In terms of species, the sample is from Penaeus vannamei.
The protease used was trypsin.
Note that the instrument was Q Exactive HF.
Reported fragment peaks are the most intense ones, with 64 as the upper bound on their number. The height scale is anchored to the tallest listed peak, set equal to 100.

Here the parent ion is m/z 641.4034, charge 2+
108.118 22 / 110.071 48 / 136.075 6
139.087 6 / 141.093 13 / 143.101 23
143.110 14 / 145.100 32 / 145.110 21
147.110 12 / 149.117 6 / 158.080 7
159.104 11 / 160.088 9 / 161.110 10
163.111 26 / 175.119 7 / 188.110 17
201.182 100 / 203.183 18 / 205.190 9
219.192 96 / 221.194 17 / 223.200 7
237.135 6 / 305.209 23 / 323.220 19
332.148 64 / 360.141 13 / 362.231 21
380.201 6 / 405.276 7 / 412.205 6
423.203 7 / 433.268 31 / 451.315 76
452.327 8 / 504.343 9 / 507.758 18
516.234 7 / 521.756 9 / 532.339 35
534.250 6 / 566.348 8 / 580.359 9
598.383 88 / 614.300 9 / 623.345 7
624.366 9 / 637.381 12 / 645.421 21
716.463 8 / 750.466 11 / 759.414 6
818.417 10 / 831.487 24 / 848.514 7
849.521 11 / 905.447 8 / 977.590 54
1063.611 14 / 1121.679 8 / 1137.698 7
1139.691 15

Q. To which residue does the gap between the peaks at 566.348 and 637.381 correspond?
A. The spacing of 71.033 matches alanine (A), whose residue mass is 71.037.

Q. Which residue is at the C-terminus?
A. K, that is, lysine.

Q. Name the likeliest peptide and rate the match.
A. (itraq8)-GAVIADK(itraq8) (confidence 0.99)

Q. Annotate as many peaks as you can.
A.
ion	m/z
y1	451.32
y2	566.35
y3	637.38
y4	750.47
y5	849.52
b1	362.23
b2	433.27
b3	532.34
b4	645.42
b5	716.46
b6	831.49
a2	405.28
a3	504.34